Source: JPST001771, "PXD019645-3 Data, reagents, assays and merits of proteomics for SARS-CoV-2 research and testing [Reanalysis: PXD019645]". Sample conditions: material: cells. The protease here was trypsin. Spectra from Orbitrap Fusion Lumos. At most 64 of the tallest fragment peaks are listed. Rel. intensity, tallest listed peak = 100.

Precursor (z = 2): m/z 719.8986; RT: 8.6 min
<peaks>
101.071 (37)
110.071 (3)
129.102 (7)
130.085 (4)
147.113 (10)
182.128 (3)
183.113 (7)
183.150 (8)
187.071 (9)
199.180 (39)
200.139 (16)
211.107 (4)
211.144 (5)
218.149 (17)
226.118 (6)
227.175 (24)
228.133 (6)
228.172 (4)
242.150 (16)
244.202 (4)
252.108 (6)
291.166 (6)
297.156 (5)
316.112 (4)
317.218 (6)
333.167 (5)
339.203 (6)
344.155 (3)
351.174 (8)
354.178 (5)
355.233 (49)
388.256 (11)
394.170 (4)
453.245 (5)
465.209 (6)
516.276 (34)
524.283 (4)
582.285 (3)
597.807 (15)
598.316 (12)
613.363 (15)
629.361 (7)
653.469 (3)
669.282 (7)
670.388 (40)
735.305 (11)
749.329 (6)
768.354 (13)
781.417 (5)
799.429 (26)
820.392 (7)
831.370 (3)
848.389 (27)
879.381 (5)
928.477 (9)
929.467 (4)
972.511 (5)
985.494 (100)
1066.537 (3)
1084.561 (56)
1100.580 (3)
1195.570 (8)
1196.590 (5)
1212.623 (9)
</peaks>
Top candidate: LLQVGEEGPQAVAK (prob. 99%)
Modifications: none | Chemical formula: C63H107N17O21 | Calculated mass: 1437.7827 Da | Observed mass: 1437.783 Da | Residues the ladder does not order: P9-Q10
Fragment annotation: {"y10": 985.494, "y11": 1084.561, "b3": 355.233, "y7": 670.388, "a2": 199.180, "Imm-Q": 101.071, "y8": 799.429, "b2": 227.175, "y2": 218.149, "int. LQ": 242.150, "y2-H2O": 200.139, "y6": 613.363, "y12-H2O^2+": 597.807, "y4": 388.256, "y1": 147.113, "int. GE": 187.071, "y12": 1212.623, "y9": 928.477, "y1-H2O": 129.102, "int. QV": 228.133, "y3": 317.218, "int. PQ": 226.118, "int. GPQA": 354.178, "y8-H2O": 781.417, "int. PQA": 297.156, "y1-NH3": 130.085, "int. GEE": 316.112}